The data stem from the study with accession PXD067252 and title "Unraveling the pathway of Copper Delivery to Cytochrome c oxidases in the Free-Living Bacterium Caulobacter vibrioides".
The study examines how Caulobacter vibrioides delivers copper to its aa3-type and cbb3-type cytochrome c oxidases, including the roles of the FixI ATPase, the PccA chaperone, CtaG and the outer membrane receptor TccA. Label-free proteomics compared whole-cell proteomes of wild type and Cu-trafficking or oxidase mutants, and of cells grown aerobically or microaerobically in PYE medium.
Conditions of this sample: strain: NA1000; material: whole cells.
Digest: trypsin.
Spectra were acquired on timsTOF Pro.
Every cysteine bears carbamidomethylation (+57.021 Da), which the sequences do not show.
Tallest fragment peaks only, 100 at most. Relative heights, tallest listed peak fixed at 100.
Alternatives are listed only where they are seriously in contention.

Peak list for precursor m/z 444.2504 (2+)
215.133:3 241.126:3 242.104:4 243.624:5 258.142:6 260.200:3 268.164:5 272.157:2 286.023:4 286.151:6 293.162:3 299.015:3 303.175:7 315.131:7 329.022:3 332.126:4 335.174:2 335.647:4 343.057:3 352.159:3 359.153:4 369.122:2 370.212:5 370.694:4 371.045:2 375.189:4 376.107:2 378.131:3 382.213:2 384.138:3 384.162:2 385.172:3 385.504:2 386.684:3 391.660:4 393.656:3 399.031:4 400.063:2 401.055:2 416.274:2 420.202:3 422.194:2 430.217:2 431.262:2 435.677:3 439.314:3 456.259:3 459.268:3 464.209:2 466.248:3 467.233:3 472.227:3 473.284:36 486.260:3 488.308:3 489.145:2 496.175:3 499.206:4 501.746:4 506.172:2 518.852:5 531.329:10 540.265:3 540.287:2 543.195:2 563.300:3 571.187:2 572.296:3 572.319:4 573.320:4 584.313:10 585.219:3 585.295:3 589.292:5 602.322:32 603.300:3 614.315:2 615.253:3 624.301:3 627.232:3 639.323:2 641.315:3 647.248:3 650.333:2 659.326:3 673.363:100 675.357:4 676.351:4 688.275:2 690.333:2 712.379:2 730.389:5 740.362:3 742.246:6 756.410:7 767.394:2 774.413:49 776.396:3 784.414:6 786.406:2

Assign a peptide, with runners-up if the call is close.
{"LTAEGLQR": "good, 90%", "LTAEGIQR": "speculative, 5%"}

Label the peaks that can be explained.
268.164 (b3-H2O), 286.151 (y2-NH3), 303.175 (y2), 359.153 (int TAEG), 456.259 (y4-NH3), 473.284 (y4), 584.313 (y5-H2O), 585.295 (y5-NH3), 602.322 (y5), 673.363 (y6), 756.410 (y7-H2O), 774.413 (y7)

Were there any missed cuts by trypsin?
No.

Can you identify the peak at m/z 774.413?
The m/z 774.413 peak is y7, meaning the last 7 residues (TAEGLQR), charge 1+.